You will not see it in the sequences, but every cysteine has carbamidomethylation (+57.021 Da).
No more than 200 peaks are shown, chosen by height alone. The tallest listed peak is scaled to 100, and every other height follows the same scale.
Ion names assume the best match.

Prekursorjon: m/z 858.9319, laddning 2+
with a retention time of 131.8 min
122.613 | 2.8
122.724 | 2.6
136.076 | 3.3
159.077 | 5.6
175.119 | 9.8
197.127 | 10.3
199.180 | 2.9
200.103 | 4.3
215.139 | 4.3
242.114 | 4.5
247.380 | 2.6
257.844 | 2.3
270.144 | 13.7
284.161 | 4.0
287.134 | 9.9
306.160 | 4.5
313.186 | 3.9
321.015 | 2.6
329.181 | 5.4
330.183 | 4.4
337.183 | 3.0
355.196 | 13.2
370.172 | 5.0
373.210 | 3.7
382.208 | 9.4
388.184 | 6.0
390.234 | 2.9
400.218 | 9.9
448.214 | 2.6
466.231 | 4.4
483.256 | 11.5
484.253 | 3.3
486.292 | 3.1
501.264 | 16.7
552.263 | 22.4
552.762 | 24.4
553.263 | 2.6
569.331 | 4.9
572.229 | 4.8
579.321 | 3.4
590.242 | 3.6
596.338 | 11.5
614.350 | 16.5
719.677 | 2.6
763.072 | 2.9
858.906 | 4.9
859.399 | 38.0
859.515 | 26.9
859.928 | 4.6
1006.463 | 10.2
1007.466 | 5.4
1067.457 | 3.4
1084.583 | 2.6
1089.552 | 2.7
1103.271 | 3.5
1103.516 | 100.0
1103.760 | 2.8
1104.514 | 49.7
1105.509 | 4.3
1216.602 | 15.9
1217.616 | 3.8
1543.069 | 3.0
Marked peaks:
- y1, 175.119
- y9, 1006.463
- y10, 1103.516
- y10^2+, 552.263
- y11, 1216.602
- b2, 215.139
- b4, 373.210
- b5, 501.264
- b6, 614.350
- b2-18, 197.127
- b3-18, 284.161
- b4-18, 355.196
- b5-18, 483.256
- b6-18, 596.338
- int SA, 159.077
- int AQ, 200.103
- int SAQ, 287.134
- int AQL, 313.186
- int TSAQ, 388.184
- int SAQL, 400.218
- y10^2+ 13C, 552.762
- y10^2+ 13C2, 553.263
- y9 13C, 1007.466
- y10 13C, 1104.514
- y10 13C2, 1105.509
- y11 13C, 1217.616
Potential peptides:
* LTSAQLPPTGTSCEVR | 90%
Modifications: only the fixed ones
Share of listed intensity explained: 65%
Bond coverage: 6 of 15
Source protein: MAM domain-containing protein (TRIADDRAFT_59475, B3S5U1)
Position in protein: 1131-1146
Observed mass: 1715.849 Da

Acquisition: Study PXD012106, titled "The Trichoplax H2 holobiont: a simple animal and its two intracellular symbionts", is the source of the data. Sample species: Trichoplax sp. H2. Sample details: material: whole animals. Proteins were digested with trypsin. Setup: Q Exactive, HCD.